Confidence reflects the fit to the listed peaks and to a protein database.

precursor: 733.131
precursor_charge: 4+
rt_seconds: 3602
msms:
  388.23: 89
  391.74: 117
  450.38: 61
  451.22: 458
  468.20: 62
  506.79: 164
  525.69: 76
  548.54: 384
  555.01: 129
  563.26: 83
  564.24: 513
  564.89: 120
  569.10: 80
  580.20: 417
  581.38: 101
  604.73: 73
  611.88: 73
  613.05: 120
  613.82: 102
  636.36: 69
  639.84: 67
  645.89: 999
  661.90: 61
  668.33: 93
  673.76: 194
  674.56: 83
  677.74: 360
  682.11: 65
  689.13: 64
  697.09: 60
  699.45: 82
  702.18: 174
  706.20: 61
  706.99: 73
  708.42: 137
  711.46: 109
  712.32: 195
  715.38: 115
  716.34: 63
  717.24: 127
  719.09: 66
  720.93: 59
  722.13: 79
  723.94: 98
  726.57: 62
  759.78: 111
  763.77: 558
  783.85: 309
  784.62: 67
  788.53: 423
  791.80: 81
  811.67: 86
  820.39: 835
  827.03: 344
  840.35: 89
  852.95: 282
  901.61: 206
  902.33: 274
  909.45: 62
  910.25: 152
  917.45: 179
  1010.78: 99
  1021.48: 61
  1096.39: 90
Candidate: (tmtpro)-YGQEQWEEGDLYDK(tmtpro)EK(tmtpro) [very strong, 99%]
PTMs: a TMTpro tag on the N-terminus, a TMTpro tag on K14 and a TMTpro tag on K16 | Elemental formula: C113[13C]21H200N24[15N]6O42 | Calculated mass: 2928.4963 Da | Explained intensity: 56% | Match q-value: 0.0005 | From protein: Titin (TTN, Q8WZ42) | Residues: 1684-1699 | Stretches of unproven order: G2-Q5
Fragment annotation: y1 451.22, b1 468.20, y3²⁺ 506.79, y4²⁺ 564.24, y9³⁺ 569.10, y2 580.20, y2+i 581.38, y5²⁺ 645.89, b8²⁺ 677.74, b9²⁺ 706.20, y13³⁺ or y7²⁺ 759.78, b10²⁺ 763.77, y8²⁺ 788.53, b11²⁺ 820.39, y9²⁺ 852.95, b12²⁺ 902.33, b5 910.25, y10²⁺ 917.45, y11²⁺ 1010.78, b6 1096.39

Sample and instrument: The sample is from Homo sapiens. Digestion of the proteins employed trypsin. Precursors were fragmented using CID; instrument: Orbitrap Fusion Lumos. The fragment scans are low resolution (about ±0.5 m/z).